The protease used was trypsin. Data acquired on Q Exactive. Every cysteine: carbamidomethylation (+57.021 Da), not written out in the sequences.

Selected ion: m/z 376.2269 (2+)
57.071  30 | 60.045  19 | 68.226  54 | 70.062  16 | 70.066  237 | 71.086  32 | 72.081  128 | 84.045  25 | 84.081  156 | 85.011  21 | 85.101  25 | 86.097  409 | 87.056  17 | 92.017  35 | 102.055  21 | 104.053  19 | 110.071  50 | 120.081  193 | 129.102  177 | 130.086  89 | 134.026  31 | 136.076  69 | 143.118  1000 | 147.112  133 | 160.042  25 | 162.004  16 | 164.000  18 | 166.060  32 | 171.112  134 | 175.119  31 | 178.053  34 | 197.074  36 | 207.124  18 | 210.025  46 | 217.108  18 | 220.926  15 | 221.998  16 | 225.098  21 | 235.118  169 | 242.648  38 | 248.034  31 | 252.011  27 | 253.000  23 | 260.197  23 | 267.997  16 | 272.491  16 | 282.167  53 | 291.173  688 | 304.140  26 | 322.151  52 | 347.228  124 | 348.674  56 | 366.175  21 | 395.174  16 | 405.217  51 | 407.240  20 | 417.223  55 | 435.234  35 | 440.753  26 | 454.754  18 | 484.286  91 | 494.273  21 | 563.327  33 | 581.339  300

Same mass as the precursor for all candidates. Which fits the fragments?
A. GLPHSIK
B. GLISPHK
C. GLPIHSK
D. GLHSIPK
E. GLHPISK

A. Match counts for b and y ions: 8 for A, 4 for B, 6 for C, 4 for D and 6 for E.

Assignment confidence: 0.95
Annotation: 143.118 [a2+]; 291.173 [y5++]; 86.097 [Imm-L/I]; 581.339 [y5+]; 70.066 [Imm-P]; 129.102 [y1-H2O+]; 235.118 [int. PH]; 84.081 [Imm-K-NH3]; 171.112 [b2+]; 147.112 [y1+]; 347.228 [y3+]; 484.286 [y4+]; 130.086 [y1-NH3+]; 282.167 [y5-H2O++]; 322.151 [int. PHS]; 110.071 [Imm-H]; 242.648 [y4++]; 435.234 [int. LPHS]; 563.327 [y5-H2O+]; 304.140 [int. PHS-H2O]; 260.197 [y2+]; 225.098 [int. HS]; 60.045 [Imm-S]; 207.124 [int. PH-CO]